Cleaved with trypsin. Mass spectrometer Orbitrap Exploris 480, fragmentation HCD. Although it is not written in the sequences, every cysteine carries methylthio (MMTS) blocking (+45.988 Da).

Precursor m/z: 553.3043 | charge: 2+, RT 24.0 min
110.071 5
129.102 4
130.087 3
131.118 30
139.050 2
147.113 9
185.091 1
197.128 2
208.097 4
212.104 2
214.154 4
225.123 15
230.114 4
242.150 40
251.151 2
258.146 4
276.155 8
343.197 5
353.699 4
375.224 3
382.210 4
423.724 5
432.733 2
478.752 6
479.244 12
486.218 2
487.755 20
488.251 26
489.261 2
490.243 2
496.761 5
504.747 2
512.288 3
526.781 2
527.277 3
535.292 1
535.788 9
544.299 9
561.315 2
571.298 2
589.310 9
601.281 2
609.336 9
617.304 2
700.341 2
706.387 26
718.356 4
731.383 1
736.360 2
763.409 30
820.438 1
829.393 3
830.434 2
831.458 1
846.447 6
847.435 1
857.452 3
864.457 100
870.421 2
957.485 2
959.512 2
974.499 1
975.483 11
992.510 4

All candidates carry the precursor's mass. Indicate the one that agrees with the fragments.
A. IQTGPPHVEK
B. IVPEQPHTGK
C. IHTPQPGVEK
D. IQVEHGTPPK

A
Matched b and y ion counts: 16 for A, 4 for B, 8 for C and 7 for D.

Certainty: 99%
Peaks accounted for: 110.071 = Imm-H, 129.102 = y1-H2O, 130.087 = y1-NH3, 147.113 = y1, 212.104 = QT-H2O internal, 214.154 = a2, 225.123 = b2-NH3, 230.114 = QT internal, 242.150 = b2, 258.146 = y2-H2O, 276.155 = y2, 343.197 = b3, 353.699 = y6^2, 375.224 = y3, 382.210 = y7^2, 423.724 = y8-H2O^2, 432.733 = y8^2, 487.755 = y9-H2O^2, 488.251 = y9-NH3^2, 496.761 = y9^2, 512.288 = y4, 544.299 = precursor-H2O^2, 609.336 = y5, 706.387 = y6, 731.383 = b7, 763.409 = y7, 846.447 = y8-H2O, 847.435 = y8-NH3, 864.457 = y8, 974.499 = y9-H2O, 975.483 = y9-NH3, 992.510 = y9